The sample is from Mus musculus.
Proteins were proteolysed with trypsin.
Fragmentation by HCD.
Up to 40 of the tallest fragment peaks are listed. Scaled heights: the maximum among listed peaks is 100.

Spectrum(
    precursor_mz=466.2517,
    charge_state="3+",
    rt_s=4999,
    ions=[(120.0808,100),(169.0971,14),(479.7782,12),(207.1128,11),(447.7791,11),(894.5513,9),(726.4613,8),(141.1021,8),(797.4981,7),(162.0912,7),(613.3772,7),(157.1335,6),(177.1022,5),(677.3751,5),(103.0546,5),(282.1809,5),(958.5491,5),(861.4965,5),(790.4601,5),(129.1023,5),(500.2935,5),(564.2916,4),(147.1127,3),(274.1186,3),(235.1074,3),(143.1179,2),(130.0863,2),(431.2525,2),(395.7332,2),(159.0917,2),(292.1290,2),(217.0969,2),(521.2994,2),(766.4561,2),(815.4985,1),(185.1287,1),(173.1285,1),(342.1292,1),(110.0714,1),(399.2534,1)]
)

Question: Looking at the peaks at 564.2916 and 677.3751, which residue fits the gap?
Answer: A gap of 113.0835 fits leucine or isoleucine (L/I), residue mass 113.0841.

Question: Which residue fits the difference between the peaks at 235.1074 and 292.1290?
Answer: Gap 57.0216: glycine (G), residue mass 57.0215.

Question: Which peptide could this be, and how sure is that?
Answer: FSGFPALINRM(ox)K (firm, 99%)

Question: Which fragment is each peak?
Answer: y1 +K at 147.11, y4 +NRM(ox) at 564.29, y5 +I at 677.38, y6 +L at 790.46, y6^2 at 395.73, y7 +A at 861.50, y7^2 at 431.25, y8 +P at 958.55, y8^2 at 479.78, b2 +FS at 235.11, b3 +G at 292.13, y1-18 at 129.10, y1-17 at 130.09, y4-64 at 500.29, y5-64 at 613.38, y6-64 at 726.46, y7-64 at 797.50, y7-64^2 at 399.25, y8-64 at 894.55, y8-64^2 at 447.78, b2-18 at 217.10, b3-18 at 274.12, a2 at 207.11, int. PA-28 at 141.10, int. AL-28 at 157.13, int. PA at 169.10, int. AL at 185.13, int. PAL at 282.18, imm. F at 120.08

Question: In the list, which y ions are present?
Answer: y1, y4, y5, y6, y7 and y8.

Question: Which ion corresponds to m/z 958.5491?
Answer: m/z 958.5491 is labelled y8, which refers to the last 8 residues (PALINRMK), charge 1+.

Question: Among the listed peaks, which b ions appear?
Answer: b2 and b3.